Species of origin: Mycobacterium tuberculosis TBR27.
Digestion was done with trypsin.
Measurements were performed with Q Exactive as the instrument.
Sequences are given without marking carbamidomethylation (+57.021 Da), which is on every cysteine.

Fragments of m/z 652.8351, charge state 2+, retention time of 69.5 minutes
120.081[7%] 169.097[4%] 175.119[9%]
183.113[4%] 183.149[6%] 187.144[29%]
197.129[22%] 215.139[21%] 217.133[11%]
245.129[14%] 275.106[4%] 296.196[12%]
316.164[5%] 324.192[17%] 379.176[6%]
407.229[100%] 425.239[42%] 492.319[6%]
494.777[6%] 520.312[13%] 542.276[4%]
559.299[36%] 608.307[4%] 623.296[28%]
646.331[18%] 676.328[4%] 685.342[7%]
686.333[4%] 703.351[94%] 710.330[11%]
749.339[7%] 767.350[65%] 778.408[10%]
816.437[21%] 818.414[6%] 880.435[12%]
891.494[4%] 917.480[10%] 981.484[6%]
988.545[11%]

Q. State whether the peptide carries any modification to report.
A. Yes, this peptide has cyclisation to pyroglutamate on the N-terminus and oxidation on M11.

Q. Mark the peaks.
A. 120.081 (imm F), 175.119 (y1), 183.113 (a2), 187.144 (internal IT-CO), 197.129 (internal IT-H2O), 215.139 (internal IT), 296.196 (a3), 324.192 (b3), 379.176 (y3), 407.229 (b4-H2O), 425.239 (b4), 520.312 (b5-H2O), 559.299 (y5-CH4SO), 623.296 (y5), 646.331 (y6-CH4SO), 703.351 (y7-CH4SO), 710.330 (y6), 749.339 (y7-H2O), 767.350 (y7), 816.437 (y8-CH4SO), 880.435 (y8), 917.480 (y9-CH4SO), 981.484 (y9)

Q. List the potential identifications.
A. (-17.03)-QVITLGSPFGM(+15.99)R
Certainty: very high, 99%
Also possible: none in contention
Another precursor seems to contribute: FPAPLGLAAGFDK (2+, m/z 652.36): 245.129 (b2), 316.164 (b3), 608.307 (y6), 778.408 (y8), 891.494 (y9), 988.545 (y10)